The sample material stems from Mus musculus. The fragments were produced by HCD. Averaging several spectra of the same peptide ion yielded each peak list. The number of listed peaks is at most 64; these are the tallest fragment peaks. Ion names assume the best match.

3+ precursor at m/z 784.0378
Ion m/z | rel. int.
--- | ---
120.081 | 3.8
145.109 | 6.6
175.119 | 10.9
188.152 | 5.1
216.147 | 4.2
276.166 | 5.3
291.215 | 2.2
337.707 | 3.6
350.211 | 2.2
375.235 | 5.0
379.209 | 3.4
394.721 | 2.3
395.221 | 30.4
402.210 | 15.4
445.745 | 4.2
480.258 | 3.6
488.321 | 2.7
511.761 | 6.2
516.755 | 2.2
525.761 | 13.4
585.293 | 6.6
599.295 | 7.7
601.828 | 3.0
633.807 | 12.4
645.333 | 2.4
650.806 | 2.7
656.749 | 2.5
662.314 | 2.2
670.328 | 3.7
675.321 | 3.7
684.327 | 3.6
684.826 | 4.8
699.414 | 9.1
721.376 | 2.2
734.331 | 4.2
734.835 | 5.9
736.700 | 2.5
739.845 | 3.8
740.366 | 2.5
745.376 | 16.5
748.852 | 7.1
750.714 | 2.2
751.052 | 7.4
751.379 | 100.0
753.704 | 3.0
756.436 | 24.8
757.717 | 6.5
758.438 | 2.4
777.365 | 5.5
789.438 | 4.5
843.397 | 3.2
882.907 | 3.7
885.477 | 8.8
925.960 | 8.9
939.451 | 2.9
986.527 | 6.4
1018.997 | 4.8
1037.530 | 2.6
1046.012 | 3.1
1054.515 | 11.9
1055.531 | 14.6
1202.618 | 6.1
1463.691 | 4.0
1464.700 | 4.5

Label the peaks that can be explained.
- y1+, 175.119
- y2+, 276.166
- y3+, 375.235
- y4+, 488.321
- y6+, 699.414
- y6++, 350.211
- y7+, 756.436
- y8+, 885.477
- y9+, 986.527
- y11++, 650.806
- b1+, 216.147
- b3+, 402.210
- b4++, 337.707
- b5+, 789.438
- b5++, 395.221
- b6++, 445.745
- b7++, 525.761
- b8++, 599.295
- y11-H3PO4+, 1202.618
- y13-H3PO4+, 1463.691
- y15-H3PO4++, 925.960
- y17-H3PO4++, 1018.997
- b7-H2O++, 516.755
- b9-H3PO4++, 633.807
- b10-H3PO4++, 684.327
- b11-H3PO4++, 748.852
- b12-H3PO4++, 777.365
- b14-H3PO4++, 882.907
- b15-H3PO4++, 939.451
- a1+, 188.152
- parent-H3PO4+++, 751.379
- imm. F, 120.081
- tag ion, 145.109
- b10-H3PO4++ M+1, 684.826
- y13-H3PO4+ M+1, 1464.700

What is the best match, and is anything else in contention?
[+144.1021]-AADK[+144.1021]DTC[+57.0215]FS[+79.9663]TEGPNLVTR [0.98]

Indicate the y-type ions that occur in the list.
y1, y2, y3, y4, y6, y7, y8, y9 and y11.

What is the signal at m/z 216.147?
m/z 216.147 is due to b1+, that is, the first residue (A), charge 1+.